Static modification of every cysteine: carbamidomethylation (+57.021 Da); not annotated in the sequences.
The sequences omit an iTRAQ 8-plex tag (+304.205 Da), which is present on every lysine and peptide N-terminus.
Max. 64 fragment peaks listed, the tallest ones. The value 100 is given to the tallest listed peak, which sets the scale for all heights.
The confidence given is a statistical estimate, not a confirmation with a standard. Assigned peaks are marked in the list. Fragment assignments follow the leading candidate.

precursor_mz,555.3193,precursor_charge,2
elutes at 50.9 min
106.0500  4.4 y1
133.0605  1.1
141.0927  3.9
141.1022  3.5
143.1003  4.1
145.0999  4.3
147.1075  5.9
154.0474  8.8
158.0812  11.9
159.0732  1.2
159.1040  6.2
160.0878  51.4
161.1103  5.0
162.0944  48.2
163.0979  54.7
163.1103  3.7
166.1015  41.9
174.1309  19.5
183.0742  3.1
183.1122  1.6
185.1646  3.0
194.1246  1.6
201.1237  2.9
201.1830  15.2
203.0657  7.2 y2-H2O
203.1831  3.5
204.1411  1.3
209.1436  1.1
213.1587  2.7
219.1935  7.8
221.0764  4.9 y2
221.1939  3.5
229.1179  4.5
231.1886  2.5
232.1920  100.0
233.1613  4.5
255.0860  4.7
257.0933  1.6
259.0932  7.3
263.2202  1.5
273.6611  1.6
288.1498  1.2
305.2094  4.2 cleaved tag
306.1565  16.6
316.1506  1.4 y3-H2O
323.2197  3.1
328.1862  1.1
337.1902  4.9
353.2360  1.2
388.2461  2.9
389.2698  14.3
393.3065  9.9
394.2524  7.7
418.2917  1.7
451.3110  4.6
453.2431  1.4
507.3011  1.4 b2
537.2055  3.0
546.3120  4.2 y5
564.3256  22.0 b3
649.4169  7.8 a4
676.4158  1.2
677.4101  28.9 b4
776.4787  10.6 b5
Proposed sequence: TTGIVLDS
Probability correct: 0.75
Observed mass: 1108.624 Da

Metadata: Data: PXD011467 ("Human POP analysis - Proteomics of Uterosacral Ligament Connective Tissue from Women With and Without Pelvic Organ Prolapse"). Organism: Homo sapiens. Recorded for this sample: material: uterosacral ligament connective tissue. Peptides were produced with trypsin as the protease. The experiment used Q Exactive as its mass spectrometer.